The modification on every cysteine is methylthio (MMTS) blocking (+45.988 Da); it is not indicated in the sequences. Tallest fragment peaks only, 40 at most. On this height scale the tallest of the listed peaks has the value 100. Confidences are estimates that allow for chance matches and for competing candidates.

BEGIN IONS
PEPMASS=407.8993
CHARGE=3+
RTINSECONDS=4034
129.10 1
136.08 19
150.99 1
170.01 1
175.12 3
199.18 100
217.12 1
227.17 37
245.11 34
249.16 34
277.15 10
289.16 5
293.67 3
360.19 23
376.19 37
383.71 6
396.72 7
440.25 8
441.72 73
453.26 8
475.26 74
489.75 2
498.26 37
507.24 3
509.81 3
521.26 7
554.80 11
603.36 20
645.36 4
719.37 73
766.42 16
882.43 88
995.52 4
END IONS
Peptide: ILIYNPM(+15.99)LTK - 0.40
Peak labels:
129.10 y1-H2O
136.08 immonium Y
199.18 a2
227.17 b2
249.16 int IY-CO
277.15 int IY
360.19 y6++
441.72 y7++
489.75 y8-NH3++
498.26 y8++
554.80 y9++
719.37 y6
882.43 y7
995.52 y8

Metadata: Digested with trypsin. Spectra from LTQ Orbitrap Elite.